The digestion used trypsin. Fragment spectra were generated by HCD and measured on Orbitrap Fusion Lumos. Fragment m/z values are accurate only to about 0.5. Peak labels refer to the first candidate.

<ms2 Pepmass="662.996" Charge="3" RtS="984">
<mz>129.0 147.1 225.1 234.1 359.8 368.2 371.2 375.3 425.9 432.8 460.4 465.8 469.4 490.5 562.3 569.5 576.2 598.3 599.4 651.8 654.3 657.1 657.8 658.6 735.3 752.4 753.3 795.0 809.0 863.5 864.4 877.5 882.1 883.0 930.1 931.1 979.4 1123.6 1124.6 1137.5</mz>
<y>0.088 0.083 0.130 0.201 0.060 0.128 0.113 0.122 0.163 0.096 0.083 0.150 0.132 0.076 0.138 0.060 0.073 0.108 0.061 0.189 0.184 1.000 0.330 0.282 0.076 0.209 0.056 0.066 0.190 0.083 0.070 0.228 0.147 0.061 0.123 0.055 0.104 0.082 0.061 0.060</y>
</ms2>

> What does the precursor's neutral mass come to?
Evaluating 3 × (m/z − 1.00728) gives 1985.966 Da.

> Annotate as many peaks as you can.
y1-H2O: 129.0
y1: 147.1
b2: 225.1
y2: 234.1
y6²⁺: 368.2
y3: 371.2
b7²⁺ or b11³⁺: 375.3
b8²⁺: 425.9
y7²⁺: 432.8
b9-H2O²⁺: 460.4
b9²⁺: 469.4
y8²⁺: 490.5
b11²⁺: 562.3
y5: 598.3
prec-H2O³⁺: 657.1
y6: 735.3
b14²⁺: 752.4
b15²⁺: 809.0
b16²⁺: 877.5
y16²⁺: 882.1
y8: 979.4
b11: 1123.6
b11 isotope: 1124.6
y10: 1137.5

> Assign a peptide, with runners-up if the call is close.
SHGRTPLTSADEHNIHSK
Probability correct: 99%

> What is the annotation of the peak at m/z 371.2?
The peak at m/z 371.2 is the ion y3, which here means the last 3 residues (HSK), charge 1+.

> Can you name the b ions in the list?
b2, b8, b9, b11, b14, b15 and b16.

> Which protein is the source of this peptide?
Centrosomal protein of 170 kDa (Cep170, Q6A065), residues 1040 to 1057.

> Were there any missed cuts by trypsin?
Missed sites: 1, after R4.